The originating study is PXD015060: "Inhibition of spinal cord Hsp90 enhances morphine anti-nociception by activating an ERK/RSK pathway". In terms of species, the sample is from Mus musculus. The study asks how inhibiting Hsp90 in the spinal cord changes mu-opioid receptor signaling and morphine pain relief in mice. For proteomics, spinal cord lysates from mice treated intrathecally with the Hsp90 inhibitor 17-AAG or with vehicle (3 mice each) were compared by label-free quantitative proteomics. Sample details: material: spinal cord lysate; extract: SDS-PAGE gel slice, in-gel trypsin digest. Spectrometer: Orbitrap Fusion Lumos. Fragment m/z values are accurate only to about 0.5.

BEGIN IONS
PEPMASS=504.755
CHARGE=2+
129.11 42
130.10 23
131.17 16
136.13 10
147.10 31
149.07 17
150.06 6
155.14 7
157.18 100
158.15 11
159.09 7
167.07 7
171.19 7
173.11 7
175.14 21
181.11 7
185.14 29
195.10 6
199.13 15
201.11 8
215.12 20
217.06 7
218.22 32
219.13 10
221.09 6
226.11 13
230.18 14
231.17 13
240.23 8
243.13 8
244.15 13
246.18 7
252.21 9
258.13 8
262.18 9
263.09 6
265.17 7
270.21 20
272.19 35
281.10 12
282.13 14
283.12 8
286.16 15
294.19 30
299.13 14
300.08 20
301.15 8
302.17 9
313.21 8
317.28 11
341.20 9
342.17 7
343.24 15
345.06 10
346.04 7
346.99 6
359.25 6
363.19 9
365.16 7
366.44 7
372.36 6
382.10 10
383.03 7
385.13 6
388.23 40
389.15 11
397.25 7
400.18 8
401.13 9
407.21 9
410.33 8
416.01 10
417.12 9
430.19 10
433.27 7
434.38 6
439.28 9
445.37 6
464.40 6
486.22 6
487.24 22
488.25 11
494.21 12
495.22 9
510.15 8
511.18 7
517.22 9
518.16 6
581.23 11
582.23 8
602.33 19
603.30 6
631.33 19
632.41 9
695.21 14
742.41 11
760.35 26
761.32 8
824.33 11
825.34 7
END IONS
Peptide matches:
* ALENSSIM[+15.9949]K [high]
Mods: oxidation on M8; Chemical formula: C41H73N11O16S; Monoisotopic mass: 1007.4957 Da; Backbone bonds with an ion: 7 of 8; Protein: Proline dehydrogenase 1, mitochondrial (Prodh, Q9WU79); Protein positions: 564-572; Species: Mus musculus; Neutral mass: 1007.495 Da; Residues the ladder does not order: A1-L2
Interpreted peaks: 147.10 y1; 294.19 y2; 407.21 y3; 494.21 y4; 581.23 y5; 695.21 y6; 824.33 y7; 185.14 b2; 602.33 b6; 129.11 y1-H2O; 167.07 b2-H2O; 157.18 a2; 286.16 a3; 603.30 b6 iso1; 825.34 y7 iso1